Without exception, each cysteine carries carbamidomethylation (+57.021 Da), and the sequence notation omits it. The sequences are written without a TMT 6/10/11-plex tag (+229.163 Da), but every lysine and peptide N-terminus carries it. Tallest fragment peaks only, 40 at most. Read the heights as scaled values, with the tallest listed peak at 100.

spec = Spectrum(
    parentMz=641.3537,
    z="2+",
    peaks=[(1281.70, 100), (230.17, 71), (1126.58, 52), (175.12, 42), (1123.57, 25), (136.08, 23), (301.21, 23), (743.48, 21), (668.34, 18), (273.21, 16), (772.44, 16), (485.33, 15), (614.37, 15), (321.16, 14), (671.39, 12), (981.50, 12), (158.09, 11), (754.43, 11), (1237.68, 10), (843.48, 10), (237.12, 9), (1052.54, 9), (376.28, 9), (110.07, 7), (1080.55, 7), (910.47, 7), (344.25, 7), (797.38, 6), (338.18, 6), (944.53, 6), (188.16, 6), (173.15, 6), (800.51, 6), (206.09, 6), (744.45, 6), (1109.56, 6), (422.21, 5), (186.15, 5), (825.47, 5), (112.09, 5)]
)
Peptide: AALEGTATYR - secure
Molecular formula: C53[13C]4H93N14[15N]O18 | Backbone bonds with an ion: 9 of 9 | Protein match: Heme-binding protein 1 (HEBP1, Q9NRV9) | Protein positions: 153-162 | Observed mass: 1280.693 Da | Stretches of unproven order: none
Peak labels:
112.09  imm. R-NH3
136.08  imm. Y
158.09  y1-NH3
175.12  y1
230.17  tag ion
273.21  a1
301.21  b1
321.16  y2-NH3
338.18  y2
344.25  a2
422.21  y3-NH3
485.33  b3
614.37  b4
668.34  y6
671.39  b5
744.45  a6
754.43  b6-H2O
772.44  b6
797.38  y7
825.47  b7-H2O
843.48  b7
910.47  y8
944.53  b8
981.50  y9
1281.70  precursor

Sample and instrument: Species sampled: Homo sapiens. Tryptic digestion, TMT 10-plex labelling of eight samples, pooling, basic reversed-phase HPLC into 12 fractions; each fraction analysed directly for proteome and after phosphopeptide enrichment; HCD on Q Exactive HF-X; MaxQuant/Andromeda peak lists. Recorded for this sample: strain: iPSC line with NKX2-1 GFP and SFTPC tdTomato reporters; material: iPSC-derived alveolar epithelial type 2 cells; genotype: doxycycline-inducible KRAS G12D in AAVS1; extract: whole proteome; tmt mix: doxycycline vs vehicle. Digestion was done with trypsin. The measurements were made on Q Exactive HF-X. Fragments with a clear isotope pattern were recalculated as singly charged ions.